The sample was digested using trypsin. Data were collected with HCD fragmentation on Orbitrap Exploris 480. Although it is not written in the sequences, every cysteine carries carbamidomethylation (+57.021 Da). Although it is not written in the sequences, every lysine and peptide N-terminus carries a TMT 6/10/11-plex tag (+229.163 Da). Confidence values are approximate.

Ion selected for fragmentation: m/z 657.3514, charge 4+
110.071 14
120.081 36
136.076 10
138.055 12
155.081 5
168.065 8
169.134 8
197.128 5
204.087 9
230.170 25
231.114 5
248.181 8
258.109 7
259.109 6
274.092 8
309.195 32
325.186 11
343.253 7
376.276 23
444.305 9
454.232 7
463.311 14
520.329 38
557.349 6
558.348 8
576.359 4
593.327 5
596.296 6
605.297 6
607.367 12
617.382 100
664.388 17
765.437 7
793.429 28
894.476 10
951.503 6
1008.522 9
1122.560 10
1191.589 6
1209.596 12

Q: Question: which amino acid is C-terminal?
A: Lysine, written K.

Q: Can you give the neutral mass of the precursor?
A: (m/z − 1.00728) × 4 = 2625.376 Da.

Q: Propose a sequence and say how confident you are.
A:
1. ITYGETGGNSPVQEFTVPGSK [99%]

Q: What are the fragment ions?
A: [(120.08, "imm. F"), (136.08, "imm. Y"), (155.08, "int(PG)"), (169.13, "int(PV-CO)"), (197.13, "int(PV)"), (230.17, "cleaved tag"), (258.11, "int(QE)"), (309.20, "y4²⁺"), (325.19, "int(PVQ)"), (343.25, "b1"), (376.28, "y1"), (444.31, "b2"), (454.23, "int(PVQE)"), (463.31, "y2"), (520.33, "y3"), (607.37, "b3"), (617.38, "y4"), (664.39, "b4"), (765.44, "a5"), (793.43, "b5"), (894.48, "b6"), (951.50, "b7"), (1008.52, "b8"), (1122.56, "b9"), (1191.59, "b10-H2O"), (1209.60, "b10")]

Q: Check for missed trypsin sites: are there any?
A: No missed sites.

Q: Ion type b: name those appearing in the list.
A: b1, b2, b3, b4, b5, b6, b7, b8, b9 and b10.

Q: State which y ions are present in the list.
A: y1, y2, y3 and y4.

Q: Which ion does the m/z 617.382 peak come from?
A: m/z 617.382: y4, the last 4 residues (PGSK), charge 1+.